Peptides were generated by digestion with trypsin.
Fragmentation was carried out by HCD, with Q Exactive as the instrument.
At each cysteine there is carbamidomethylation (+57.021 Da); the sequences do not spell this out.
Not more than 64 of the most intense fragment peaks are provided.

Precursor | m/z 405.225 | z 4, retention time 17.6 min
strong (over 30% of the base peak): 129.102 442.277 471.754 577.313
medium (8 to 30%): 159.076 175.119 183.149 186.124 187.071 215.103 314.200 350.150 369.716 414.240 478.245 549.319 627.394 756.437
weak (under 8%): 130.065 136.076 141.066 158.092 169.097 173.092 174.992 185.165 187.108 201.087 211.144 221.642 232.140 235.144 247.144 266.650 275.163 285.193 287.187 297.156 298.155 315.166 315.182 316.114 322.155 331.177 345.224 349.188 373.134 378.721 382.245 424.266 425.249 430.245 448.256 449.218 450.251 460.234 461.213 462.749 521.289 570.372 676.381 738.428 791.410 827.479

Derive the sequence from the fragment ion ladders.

With m/z 405.225 and charge 4+, the precursor has a neutral mass of 1616.871 Da.

y-ion series, C-terminus onward, starting at 19.018 (water plus a proton):
y1 175.119: +156.101 = R
y2 232.140: +57.021 = G
y3 345.224: +113.084 = L/I
y4 442.277: +97.053 = P
y5 570.372: +128.095 = K
y6 627.394: +57.022 = G
y7 756.437: +129.043 = E
y8 827.479: +71.042 = A
Beyond the last y ion, up to the whole peptide (MH+): 790.40 = a stretch of undetermined residues

b series, reading in from the N-terminus, initial value a proton (1.007):
b2 315.182: +314.175 = a gap consistent with K + W
b3 478.245: +163.063 = Y
b4 577.313: +99.068 = V
b5 676.381: +99.068 = V
b6 791.410: +115.029 = D

So far the sequence reads (314.175 Da)YVVDAEGKPLGR, with masses in place of the unread parts. Any L could be I.

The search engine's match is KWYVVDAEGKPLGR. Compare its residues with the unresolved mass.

314.175: KW, 314.174 by calculation
The whole peptide comes to 1616.867 Da, against 1616.871 measured.

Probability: 0.99
Identified fragments:
- Imm-Y, 136.076
- b2(2+), 158.092
- internal DA-CO, 159.076
- internal AE-CO, 173.092
- y1, 175.119
- internal PL-CO, 183.149
- internal GK, 186.124
- internal DA, 187.071
- internal VD-CO, 187.108
- internal AE, 201.087
- internal PL, 211.144
- internal VD, 215.103
- y4(2+), 221.642
- y2, 232.140
- a2, 287.187
- internal EGK-H2O, 297.156
- b2-NH3, 298.155
- y6(2+), 314.200
- internal EGK, 315.166
- b2, 315.182
- internal DAE, 316.114
- internal WY-CO, 322.155
- y3, 345.224
- internal WY, 350.150
- y7-H2O(2+), 369.716
- internal DAEG, 373.134
- y7(2+), 378.721
- y8(2+), 414.240
- y4-H2O, 424.266
- y4-NH3, 425.249
- y4, 442.277
- internal WYV, 449.218
- a3, 450.251
- b3-H2O, 460.234
- y9-H2O(2+), 462.749
- y9(2+), 471.754
- b3, 478.245
- y10(2+), 521.289
- a4, 549.319
- y5, 570.372
- b4, 577.313
- y6, 627.394
- b5, 676.381
- y7-H2O, 738.428
- y7, 756.437
- b6, 791.410
- y8, 827.479